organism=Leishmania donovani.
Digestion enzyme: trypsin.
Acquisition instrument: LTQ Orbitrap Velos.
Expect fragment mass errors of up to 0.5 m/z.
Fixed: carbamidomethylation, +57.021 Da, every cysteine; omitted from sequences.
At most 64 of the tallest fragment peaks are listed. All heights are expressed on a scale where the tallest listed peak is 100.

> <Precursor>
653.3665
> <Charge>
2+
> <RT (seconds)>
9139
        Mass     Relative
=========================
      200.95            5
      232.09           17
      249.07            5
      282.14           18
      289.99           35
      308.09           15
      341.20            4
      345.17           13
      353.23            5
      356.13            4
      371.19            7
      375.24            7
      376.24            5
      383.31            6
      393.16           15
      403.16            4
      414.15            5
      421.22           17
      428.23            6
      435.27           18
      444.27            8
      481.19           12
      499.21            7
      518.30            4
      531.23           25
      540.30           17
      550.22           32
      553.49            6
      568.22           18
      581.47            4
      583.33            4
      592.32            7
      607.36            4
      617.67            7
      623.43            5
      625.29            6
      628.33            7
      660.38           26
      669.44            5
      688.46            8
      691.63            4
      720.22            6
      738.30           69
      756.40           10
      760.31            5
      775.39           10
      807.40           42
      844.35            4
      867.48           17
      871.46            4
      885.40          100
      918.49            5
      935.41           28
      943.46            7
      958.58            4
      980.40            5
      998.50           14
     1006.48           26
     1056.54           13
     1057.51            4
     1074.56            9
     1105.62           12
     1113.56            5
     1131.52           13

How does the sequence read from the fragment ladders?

Precursor m/z = 653.3665, charge = 2+, neutral mass = 1304.718 Da.

y fragments, read from the C-terminus, starting with one water and one proton (19.018):
y2 232.09: +213.07 = possibly G + R, or N + V
y3 345.17: +113.08 = L/I
y4 444.27: +99.10 = V
y5 531.23: +86.96 = S
y6 660.38: +129.15 = E
y7 807.40: +147.02 = F
y8 935.41: +128.01 = K/Q
y9 1006.48: +71.07 = A
y10 1105.62: +99.14 = V
Final y -> MH+: 200.11 = possibly A + E, or L/I + S, or T + V

b ions in order from the N-terminus, measured from a proton (1.007):
b2 200.95: +199.94 = possibly A + E, or L/I + S, or T + V
b4 371.19: +170.24 = possibly A + V, or G + L/I
b5 499.21: +128.02 = K/Q
b7 775.39: +276.18 = possibly E + F, or E + M(+15.99), or L/I + Y
b ion 1074.56: +299.17 = possibly L/I + W
b ion 1131.52: +56.96 = G
The gap from the last b ion to the whole peptide (MH+, less water) is 156.20, which corresponds to R

Result: (199.94 Da)VA(K/Q)FESVLGR, incomplete where a mass is shown. L is written for L/I.

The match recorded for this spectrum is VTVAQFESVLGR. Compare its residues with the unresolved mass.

199.94 Da is VT, whose residues add up to 200.116.
The whole peptide comes to 1304.709 Da, against 1304.718 measured.

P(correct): 99%
Matched peaks: 200.95 = b2; 232.09 = y2; 282.14 = b3-H2O; 345.17 = y3; 353.23 = b4-H2O; 371.19 = b4; 444.27 = y4; 481.19 = b5-H2O; 499.21 = b5; 531.23 = y5; 628.33 = b6-H2O; 660.38 = y6; 775.39 = b7; 807.40 = y7; 844.35 = b8-H2O; 918.49 = y8-NH3; 935.41 = y8; 943.46 = b9-H2O; 1006.48 = y9; 1056.54 = b10-H2O; 1074.56 = b10; 1105.62 = y10; 1113.56 = b11-H2O; 1131.52 = b11